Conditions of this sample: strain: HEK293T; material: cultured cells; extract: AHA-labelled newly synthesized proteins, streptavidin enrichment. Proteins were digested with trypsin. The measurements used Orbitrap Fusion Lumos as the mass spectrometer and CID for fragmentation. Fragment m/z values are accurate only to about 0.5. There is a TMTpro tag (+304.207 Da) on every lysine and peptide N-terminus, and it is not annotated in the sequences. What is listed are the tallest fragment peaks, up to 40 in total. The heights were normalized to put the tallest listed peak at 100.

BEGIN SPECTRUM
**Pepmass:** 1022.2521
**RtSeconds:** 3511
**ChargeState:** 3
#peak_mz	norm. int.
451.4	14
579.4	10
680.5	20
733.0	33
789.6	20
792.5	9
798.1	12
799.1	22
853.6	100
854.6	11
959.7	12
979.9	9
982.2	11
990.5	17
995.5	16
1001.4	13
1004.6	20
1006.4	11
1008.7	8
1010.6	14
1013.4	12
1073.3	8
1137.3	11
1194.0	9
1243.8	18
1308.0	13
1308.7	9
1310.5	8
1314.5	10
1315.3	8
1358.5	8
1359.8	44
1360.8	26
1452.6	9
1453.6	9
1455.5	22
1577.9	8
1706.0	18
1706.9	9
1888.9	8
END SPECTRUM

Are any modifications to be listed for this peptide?
No, none to report.

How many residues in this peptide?
The peptide has 18 residues.

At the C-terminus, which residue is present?
Lysine, symbol K.

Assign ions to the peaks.
y1 +K	451.4
y2 +Q	579.4
y4 +NV	792.5
y9	1359.8
y9++	680.5
y14++	979.9
b7++	733.0
b8 +L	1577.9
b8++	789.6
b9 +Q	1706.0
b9++	853.6
b11++ +PD	959.7
b13++ +IN	1073.3
b14++ +Q	1137.3
b15++ +N	1194.0
b16++ +V	1243.8
b17++ +Q	1308.0
y9 M+1	1360.8
b9 M+1	1706.9

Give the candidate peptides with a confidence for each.
KQELIEDLQPDINQNVQK
ID confidence: very high